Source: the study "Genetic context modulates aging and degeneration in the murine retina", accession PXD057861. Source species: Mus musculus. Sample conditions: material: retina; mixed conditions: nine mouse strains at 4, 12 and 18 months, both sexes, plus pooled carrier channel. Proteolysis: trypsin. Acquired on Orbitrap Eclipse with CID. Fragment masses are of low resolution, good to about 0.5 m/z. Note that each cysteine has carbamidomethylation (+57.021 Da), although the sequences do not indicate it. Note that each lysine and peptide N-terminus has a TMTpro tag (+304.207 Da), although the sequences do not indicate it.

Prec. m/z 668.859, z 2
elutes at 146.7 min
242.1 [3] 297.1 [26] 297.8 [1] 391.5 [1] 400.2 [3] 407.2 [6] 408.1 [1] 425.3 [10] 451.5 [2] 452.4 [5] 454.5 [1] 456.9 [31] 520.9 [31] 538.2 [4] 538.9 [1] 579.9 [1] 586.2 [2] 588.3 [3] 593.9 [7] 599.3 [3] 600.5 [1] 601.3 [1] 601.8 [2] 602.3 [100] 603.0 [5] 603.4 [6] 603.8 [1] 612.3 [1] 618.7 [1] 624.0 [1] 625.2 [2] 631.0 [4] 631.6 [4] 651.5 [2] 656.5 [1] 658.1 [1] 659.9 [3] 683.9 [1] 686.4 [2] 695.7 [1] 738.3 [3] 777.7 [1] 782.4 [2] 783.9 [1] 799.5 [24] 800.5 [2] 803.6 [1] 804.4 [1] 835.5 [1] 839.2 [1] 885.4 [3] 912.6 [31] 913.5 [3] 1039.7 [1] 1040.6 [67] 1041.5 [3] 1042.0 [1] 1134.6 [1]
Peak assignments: 297.1 [y2 +YD], 425.3 [y3 +Q], 538.2 [y4 +L], 738.3 [y6 +SL], 885.4 [y7 +F], 452.4 [b1 +F], 599.3 [b2 +F], 686.4 [b3 +S], 799.5 [b4 +L], 912.6 [b5 +L], 1040.6 [b6 +Q], 407.2 [y3-H2O], 659.9 [precursor-H2O++], 600.5 [b2 isotope], 800.5 [b4 isotope], 913.5 [b5 isotope], 1041.5 [b6 isotope]
Hits:
1. FFSLLQYD: 0.99
Molecular formula: C59[13C]7H94N10[15N]2O17 | Theoretical neutral mass: 1335.7035 Da | Taxon: Mus musculus | Measured neutral mass: 1335.703 Da | Cleavage: one end was not made by the enzyme | Stretches of unproven order: Y7-D8